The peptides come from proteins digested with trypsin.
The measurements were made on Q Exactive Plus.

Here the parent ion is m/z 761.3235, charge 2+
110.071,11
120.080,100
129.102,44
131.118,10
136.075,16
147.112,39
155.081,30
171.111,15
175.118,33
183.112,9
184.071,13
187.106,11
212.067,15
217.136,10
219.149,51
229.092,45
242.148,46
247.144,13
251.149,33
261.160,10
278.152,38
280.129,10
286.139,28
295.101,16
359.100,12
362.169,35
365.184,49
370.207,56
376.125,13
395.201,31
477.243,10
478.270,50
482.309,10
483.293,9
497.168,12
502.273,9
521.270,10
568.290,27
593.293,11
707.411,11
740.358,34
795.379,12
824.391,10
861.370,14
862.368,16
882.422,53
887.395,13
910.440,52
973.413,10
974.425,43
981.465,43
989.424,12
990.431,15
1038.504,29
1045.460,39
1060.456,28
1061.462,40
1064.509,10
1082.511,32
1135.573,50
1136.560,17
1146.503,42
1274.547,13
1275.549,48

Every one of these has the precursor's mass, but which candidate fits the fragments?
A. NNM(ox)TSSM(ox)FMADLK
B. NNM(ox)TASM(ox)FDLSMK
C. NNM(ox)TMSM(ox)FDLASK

Choice B (NNM(ox)TASM(ox)FDLSMK).

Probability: 0.99
Ion assignments:
120.08,imm F
478.27,y4
365.18,y3
1275.55,y11-H2O
229.09,b2
129.10,y1-H2O
981.47,y9-CH4SO
974.43,y8
1146.50,y10
1045.46,y9
147.11,y1
278.15,y2
362.17,y6-NH3 2+
740.36,y6
1082.51,y10-CH4SO
212.07,b2-NH3
887.40,y7
376.13,b3
359.10,b3-NH3
497.17,internal-SM(ox)FD
593.29,y5